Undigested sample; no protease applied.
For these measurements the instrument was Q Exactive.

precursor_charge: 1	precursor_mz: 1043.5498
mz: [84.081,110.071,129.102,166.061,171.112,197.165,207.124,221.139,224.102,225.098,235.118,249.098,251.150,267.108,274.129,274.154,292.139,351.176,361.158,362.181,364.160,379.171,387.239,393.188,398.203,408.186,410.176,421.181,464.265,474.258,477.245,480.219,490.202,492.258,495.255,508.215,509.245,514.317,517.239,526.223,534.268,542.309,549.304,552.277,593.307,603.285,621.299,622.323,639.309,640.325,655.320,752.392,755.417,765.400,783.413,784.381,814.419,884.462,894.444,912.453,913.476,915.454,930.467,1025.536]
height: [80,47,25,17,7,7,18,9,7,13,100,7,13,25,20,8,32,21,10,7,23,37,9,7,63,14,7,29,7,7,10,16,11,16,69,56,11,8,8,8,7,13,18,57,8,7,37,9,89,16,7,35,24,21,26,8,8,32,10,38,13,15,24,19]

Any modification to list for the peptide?
The answer is no.

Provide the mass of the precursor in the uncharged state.
The calculation (m/z − 1.00728) × 1 returns 1042.543 Da.

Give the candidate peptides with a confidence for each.
KYISGPHEL (very high)

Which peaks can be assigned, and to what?
ion	m/z
y6	639.31
imm K-NH3	84.08
y4	495.26
y3	398.20
y5	552.28
imm H	110.07
b8	912.45
int SGPH	379.17
y6-H2O	621.30
y7	752.39
int GPH	292.14
a8	884.46
int GPHE	421.18
b7	783.41
a7	755.42
int PHE	364.16
b7-H2O	765.40
prec-H2O	1025.54
b5	549.30
y8	915.45
b8-H2O	894.44
y4-H2O	477.25
y5-H2O	534.27

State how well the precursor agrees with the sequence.
The error is -2.1 ppm relative to the theoretical m/z of 1043.5520.